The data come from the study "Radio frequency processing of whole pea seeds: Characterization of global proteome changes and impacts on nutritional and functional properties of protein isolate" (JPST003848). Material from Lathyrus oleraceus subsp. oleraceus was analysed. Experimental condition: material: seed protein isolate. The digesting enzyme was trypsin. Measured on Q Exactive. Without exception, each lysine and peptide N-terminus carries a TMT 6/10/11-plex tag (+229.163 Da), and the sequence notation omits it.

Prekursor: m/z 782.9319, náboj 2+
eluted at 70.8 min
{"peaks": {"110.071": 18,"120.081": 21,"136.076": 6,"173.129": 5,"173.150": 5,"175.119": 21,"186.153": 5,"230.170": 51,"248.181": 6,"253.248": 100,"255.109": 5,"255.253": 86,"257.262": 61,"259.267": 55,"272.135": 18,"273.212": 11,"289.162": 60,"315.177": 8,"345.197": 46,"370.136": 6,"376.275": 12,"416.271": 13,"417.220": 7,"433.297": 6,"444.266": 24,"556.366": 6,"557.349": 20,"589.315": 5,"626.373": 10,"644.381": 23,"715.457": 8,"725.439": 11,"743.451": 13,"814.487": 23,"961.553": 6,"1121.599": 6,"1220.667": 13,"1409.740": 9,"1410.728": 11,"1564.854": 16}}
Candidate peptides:
1. DVLSVAFSIDNR	high, 99%
Modifications: only the fixed ones
Molecular formula: C66[13C]4H114N17[15N]O22
Mass error: +2.1 ppm
Explained intensity: 48%
Taxon: Pisum sativum
Neutral mass: 1563.849 Da
Residues the ladder does not order: S8-D10
Assignments:
120.081 imm. F
175.119 y1
230.170 cleaved tag
272.135 y2-NH3
289.162 y2
345.197 b1
416.271 a2
444.266 b2
557.349 b3
626.373 b4-H2O
644.381 b4
715.457 a5
725.439 b5-H2O
743.451 b5
814.487 b6
961.553 b7
1121.599 y10
1220.667 y11
1564.854 precursor